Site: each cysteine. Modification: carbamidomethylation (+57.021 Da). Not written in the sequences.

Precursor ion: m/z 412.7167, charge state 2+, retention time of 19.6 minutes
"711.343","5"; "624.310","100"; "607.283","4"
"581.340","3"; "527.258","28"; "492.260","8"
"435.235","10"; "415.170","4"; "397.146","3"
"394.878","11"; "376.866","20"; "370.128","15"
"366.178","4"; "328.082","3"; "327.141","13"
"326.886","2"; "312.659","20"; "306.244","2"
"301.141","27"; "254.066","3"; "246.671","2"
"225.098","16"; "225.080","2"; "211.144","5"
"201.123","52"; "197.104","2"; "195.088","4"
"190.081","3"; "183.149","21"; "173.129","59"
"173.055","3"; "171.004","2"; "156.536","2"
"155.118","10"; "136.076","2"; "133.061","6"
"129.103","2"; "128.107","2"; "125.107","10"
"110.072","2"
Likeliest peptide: LSPISHGN
Assignment confidence: 0.99
Formula: C35H57N11O12
Theoretical neutral mass: 823.4188 Da
Error: +0.0 ppm
Backbone bonds with an ion: 6 of 7
Protein: Ribosome quality control complex subunit TCF25 (TCF25, Q9BQ70)
Location: 601-608
Neutral mass: 823.419 Da
Residues whose order the peaks leave open: I4-S5
Interpreted peaks: y(1) = 133.06; y(2) = 190.08; y(3) = 327.14; y(5) = 527.26; y(6) = 624.31; y(6)^2+ = 312.66; y(7) = 711.34; b(2) = 201.12; y(2)-NH3 = 173.06; y(4)-NH3 = 397.15; y(6)-NH3 = 607.28; a(2) = 173.13; int. PI-CO = 183.15; int. HG = 195.09; int. SH-CO = 197.10; int. PI = 211.14; int. SH = 225.10; int. PISH = 435.24; int. PISHG = 492.26; H immonium = 110.07

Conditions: Material from Homo sapiens was analysed. How were the ions fragmented? By HCD.